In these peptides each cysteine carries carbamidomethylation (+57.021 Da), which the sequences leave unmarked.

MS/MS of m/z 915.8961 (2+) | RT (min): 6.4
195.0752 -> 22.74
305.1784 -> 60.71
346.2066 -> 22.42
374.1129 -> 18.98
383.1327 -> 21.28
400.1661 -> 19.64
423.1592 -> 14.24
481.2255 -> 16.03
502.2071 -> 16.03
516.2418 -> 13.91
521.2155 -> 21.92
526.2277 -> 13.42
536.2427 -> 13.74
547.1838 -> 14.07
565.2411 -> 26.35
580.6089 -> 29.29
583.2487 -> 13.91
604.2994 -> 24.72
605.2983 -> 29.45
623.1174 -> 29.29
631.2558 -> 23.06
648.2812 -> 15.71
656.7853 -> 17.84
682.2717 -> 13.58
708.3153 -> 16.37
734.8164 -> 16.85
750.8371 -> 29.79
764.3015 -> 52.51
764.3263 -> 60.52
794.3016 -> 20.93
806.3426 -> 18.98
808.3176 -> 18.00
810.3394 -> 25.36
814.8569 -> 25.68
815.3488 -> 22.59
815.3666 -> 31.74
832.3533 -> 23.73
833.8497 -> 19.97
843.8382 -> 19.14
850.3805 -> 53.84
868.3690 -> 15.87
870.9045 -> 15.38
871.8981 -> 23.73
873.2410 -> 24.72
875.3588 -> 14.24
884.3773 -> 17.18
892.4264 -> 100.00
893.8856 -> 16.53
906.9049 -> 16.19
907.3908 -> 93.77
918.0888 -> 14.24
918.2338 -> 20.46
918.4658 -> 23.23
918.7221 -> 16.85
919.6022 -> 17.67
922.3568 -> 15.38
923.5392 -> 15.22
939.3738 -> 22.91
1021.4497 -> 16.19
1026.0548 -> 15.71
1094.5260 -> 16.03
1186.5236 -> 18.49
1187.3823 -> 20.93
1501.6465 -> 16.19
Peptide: MAQSTQYEKCGGGQSAK
Confidence: near certain, 99%
Modifications: only the fixed ones; Theoretical neutral mass: 1829.8036 Da; Matched intensity: 41%; Bonds covered: 9 of 16; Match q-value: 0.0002; Specificity: one end was not made by the enzyme; Order not fixed by the main ion series: S4-T5, Q6-Y7, G11-Q14, S15-K17
Peak identities: y3 (305.1784), y7 (604.2994), y8 (764.3263), y9 (892.4264), y10 (1021.4497), y12++ (656.7853), y14++ (750.8371), y15++ (814.8569), y16++ (850.3805), b7 (810.3394), b8 (939.3738), y12-NH3++ (648.2812), y15-NH3++ (806.3426), b4-H2O (400.1661), b8-NH3 (922.3568), b16-H2O++ (833.8497), parent-H2O++ (906.9049), parent-NH3++ (907.3908)

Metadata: Conditions of this sample: organism: Macaca fascicularis; material: sperm. Digestion protease: trypsin. Spectra were acquired on timsTOF Pro.